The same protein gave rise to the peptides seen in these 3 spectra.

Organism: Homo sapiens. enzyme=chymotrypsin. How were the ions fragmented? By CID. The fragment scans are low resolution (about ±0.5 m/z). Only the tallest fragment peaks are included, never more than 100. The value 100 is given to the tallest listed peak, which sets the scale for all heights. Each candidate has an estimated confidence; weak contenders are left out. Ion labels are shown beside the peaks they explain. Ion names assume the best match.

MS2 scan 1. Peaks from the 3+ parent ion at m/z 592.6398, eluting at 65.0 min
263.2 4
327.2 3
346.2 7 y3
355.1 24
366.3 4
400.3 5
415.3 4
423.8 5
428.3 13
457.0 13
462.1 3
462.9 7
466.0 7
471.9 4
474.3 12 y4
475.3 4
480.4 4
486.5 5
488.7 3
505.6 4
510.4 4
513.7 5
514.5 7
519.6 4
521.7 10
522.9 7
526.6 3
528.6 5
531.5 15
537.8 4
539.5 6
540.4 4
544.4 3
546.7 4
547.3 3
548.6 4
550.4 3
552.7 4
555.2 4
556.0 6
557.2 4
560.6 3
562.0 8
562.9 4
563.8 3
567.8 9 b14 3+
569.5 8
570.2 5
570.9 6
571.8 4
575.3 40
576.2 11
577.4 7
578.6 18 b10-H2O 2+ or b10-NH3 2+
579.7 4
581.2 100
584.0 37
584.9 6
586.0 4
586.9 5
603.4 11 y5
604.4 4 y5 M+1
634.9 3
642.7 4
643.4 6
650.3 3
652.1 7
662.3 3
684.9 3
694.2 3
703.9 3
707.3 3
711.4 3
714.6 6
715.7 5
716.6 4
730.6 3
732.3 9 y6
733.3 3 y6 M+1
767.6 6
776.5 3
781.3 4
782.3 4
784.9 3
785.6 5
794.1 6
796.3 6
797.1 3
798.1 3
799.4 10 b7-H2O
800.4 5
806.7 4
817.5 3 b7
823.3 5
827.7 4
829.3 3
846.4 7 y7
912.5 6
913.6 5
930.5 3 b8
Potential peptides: {"EILHLPNLNEEQRNG": "secure"}

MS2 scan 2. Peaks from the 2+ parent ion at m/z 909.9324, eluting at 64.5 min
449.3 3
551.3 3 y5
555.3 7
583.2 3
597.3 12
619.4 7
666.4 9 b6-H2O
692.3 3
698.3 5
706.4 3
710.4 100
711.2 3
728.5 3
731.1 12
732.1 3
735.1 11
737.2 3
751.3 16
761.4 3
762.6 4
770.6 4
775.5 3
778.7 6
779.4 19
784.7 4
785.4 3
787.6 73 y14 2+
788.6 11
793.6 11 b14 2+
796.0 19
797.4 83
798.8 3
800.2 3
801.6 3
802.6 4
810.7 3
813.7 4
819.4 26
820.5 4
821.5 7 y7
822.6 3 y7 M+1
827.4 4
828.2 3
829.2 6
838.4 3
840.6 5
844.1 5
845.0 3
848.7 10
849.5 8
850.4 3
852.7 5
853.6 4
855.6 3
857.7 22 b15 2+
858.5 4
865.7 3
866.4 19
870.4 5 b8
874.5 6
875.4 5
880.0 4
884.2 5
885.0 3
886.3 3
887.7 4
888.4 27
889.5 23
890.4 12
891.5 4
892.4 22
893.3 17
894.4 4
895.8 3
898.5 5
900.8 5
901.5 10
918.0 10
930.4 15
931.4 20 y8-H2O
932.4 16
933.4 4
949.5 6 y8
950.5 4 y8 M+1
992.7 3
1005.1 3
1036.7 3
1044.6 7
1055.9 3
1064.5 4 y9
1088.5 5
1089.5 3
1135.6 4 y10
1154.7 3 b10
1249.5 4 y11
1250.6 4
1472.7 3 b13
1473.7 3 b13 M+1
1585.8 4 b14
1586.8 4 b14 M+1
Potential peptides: {"NMPNLNADQRNGFIQS": "secure"}

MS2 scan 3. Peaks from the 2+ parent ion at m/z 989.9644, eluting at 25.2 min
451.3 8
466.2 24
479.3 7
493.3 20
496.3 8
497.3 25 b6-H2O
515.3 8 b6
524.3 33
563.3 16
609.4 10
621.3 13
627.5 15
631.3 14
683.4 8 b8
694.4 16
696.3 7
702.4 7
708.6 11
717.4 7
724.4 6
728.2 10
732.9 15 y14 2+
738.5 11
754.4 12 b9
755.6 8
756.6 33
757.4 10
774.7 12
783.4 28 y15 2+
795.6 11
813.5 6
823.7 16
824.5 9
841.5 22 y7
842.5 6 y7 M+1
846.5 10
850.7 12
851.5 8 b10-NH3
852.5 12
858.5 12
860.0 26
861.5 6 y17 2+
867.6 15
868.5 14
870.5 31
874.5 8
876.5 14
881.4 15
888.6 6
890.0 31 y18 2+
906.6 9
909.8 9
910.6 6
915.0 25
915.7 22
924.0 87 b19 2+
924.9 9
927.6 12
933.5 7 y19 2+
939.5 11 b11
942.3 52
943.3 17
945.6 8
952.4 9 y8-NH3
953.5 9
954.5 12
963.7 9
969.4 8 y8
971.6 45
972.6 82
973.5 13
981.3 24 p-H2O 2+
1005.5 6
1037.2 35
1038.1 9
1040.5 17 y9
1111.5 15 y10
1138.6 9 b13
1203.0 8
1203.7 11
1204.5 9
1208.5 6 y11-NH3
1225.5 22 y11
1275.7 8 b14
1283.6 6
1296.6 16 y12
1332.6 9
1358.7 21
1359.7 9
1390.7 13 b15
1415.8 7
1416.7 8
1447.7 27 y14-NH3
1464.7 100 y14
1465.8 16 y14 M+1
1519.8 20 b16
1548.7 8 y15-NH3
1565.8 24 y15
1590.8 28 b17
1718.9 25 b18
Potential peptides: {"ISGGVTPAANAAQHDEAQQN": "secure"}

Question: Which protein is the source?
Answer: Immunoglobulin G-binding protein A (spa, P38507, Staphylococcus aureus).

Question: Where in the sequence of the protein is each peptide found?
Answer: ISGGVTPAANAAQHDEAQQN (26-45), NMPNLNADQRNGFIQS (52-67), EILHLPNLNEEQRNG (226-240).

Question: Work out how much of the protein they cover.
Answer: Of 508 residues, they cover 51 (10%).